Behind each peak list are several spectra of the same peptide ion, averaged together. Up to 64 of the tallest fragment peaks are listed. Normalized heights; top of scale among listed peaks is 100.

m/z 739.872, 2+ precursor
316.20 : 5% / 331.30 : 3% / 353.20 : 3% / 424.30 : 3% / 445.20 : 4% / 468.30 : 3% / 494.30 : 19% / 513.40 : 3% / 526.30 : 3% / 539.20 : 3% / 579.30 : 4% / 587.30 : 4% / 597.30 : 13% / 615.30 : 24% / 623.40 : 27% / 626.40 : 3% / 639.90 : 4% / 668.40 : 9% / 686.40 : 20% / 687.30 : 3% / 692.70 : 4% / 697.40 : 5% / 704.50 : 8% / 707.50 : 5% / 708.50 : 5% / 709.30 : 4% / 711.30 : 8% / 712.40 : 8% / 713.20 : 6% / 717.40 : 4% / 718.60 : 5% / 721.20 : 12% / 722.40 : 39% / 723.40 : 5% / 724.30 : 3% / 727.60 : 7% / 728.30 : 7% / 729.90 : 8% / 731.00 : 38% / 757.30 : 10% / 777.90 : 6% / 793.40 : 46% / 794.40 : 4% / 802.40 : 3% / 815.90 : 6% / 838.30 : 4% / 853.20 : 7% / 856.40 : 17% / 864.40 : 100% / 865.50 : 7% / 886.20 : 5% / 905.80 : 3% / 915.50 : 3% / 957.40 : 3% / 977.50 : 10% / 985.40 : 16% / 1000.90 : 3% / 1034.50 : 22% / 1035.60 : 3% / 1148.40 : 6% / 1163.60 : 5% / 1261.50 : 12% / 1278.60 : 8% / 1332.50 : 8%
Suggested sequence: AEDEGIAAVEYIAK
How sure: very high
Next best: nothing close
Mods: none
Elemental formula: C65H103N15O24
Calculated monoisotopic mass: 1477.7300 Da
Explained intensity: 75%
Bonds covered: 13 of 13
Protein: Dihydrolipoyl dehydrogenase, mitochondrial (dld1, O00087)
Protein's organism: Schizosaccharomyces pombe
Order not shown by the fragments: none
Identified fragments:
| m/z | ion |
|---|---|
| 331.30 | y3 |
| 494.30 | y4 |
| 623.40 | y5 |
| 722.40 | y6 |
| 793.40 | y7 |
| 864.40 | y8 |
| 977.50 | y9 |
| 1034.50 | y10 |
| 1163.60 | y11 |
| 1278.60 | y12 |
| 639.90 | y12(2+) |
| 704.50 | y13(2+) |
| 316.20 | b3 |
| 445.20 | b4 |
| 615.30 | b6 |
| 686.40 | b7 |
| 757.30 | b8 |
| 856.40 | b9 |
| 985.40 | b10 |
| 1148.40 | b11 |
| 1261.50 | b12 |
| 1332.50 | b13 |
| 597.30 | b6-H2O |
| 838.30 | b9-H2O |
| 587.30 | a6 |
| 957.40 | a10 |
| 731.00 | precursor-H2O(2+) |
| 687.30 | b7 isotope |
| 723.40 | y6 isotope |
| 794.40 | y7 isotope |
| 865.50 | y8 isotope |
| 1035.60 | y10 isotope |

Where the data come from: The sample originates from Schizosaccharomyces pombe. For these spectra the fragmentation method was CID. Low-resolution MS/MS; allow 0.5 m/z on fragment masses.